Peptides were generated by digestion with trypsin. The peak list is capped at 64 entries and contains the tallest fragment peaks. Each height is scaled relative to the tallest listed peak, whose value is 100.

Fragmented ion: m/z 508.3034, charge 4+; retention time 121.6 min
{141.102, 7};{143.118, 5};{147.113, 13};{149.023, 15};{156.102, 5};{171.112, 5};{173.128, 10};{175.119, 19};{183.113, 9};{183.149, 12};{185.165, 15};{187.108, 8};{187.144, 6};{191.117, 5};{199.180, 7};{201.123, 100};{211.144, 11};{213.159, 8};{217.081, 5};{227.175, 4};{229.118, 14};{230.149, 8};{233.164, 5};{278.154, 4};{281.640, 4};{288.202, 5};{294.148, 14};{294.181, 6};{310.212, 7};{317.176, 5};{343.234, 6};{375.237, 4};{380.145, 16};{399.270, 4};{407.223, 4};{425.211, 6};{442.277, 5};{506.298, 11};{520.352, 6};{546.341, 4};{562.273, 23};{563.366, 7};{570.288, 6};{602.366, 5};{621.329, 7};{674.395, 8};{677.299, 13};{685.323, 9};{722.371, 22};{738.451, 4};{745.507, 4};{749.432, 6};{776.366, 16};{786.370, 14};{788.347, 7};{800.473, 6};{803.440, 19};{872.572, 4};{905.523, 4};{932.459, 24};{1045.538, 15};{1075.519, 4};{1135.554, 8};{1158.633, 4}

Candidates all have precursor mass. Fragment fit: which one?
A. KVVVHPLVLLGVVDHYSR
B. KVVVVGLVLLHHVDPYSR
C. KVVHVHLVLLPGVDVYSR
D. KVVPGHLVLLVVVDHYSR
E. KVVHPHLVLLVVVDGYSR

KVVVHPLVLLGVVDHYSR, listed as A. Counting the matched b and y ions gives 11 for A, 2 for B, 3 for C, 6 for D and 2 for E.

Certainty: very high, 99%
Peak assignments: {"175.12": "y1", "211.14": "b2-NH3", "281.64": "y4++", "310.21": "b3-NH3", "425.21": "y3", "546.34": "b5-NH3", "562.27": "y4", "563.37": "b5", "677.30": "y5", "776.37": "y6", "872.57": "b8", "932.46": "y8", "1045.54": "y9", "1158.63": "y10"}